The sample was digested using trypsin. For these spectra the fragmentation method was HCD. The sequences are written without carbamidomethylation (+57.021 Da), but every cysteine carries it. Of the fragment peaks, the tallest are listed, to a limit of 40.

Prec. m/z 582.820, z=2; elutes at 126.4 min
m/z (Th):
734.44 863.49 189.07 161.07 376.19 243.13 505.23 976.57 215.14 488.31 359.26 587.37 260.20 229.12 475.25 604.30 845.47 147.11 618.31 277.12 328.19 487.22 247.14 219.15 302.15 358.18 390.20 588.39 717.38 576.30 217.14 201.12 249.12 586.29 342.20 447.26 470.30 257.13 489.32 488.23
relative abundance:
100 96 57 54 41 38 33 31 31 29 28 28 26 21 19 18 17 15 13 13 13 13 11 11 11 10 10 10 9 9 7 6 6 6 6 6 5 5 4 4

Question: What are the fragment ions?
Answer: y_1 +K = 147.11 | y_2 +L = 260.20 | y_3 +V = 359.26 | y_4 +E = 488.31 | y_5 +V = 587.37 | y_6 +F = 734.44 | y_7 +E = 863.49 | y_8 +I = 976.57 | b_2 +GM = 189.07 | b_3 +I = 302.15 | y_4-H2O = 470.30 | y_7-H2O = 845.47 | a_2 = 161.07 | internal-VE-CO = 201.12 | internal-IE-CO = 215.14 | internal-FV-CO = 219.15 | internal-VE = 229.12 | internal-IE = 243.13 | internal-FV = 247.14 | internal-EF-CO = 249.12 | internal-EF = 277.12 | internal-VEV = 328.19 | internal-EVL = 342.20 | internal-EFV-H2O = 358.18 | internal-EFV = 376.19 | internal-IEF = 390.20 | internal-FVEV = 475.25 | internal-EFVE = 505.23

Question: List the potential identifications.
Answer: GMIEFVEVLK (very high)

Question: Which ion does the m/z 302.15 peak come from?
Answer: Assignment for m/z 302.15: b_3, i.e. the first 3 residues (GMI), charge 1+.